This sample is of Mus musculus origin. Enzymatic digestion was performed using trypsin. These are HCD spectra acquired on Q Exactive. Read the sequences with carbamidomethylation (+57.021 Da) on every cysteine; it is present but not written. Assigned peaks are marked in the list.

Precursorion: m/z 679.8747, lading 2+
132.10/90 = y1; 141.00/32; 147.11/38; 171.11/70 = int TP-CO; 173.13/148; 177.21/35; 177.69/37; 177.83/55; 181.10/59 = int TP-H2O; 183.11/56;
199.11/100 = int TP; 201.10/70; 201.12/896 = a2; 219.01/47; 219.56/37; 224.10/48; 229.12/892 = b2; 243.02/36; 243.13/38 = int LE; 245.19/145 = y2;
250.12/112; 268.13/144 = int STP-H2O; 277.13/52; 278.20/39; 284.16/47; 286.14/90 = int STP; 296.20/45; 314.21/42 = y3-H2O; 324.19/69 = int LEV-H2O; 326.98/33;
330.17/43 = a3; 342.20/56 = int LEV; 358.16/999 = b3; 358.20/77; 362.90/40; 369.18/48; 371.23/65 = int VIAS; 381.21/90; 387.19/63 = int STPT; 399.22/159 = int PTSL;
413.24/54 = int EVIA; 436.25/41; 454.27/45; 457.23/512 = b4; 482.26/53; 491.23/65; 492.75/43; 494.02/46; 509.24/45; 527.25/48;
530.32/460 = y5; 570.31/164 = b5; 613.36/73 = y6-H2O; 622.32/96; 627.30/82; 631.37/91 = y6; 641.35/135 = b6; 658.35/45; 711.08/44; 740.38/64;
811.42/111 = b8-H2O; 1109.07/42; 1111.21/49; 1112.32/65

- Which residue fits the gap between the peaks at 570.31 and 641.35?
  Difference 71.04, in line with alanine (A) (residue mass 71.04).

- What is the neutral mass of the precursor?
  1357.735 Da. Working: subtract the proton mass 1.00728 from the m/z, then multiply by 2.

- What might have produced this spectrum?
  DLEVIASTPTSLL (0.99)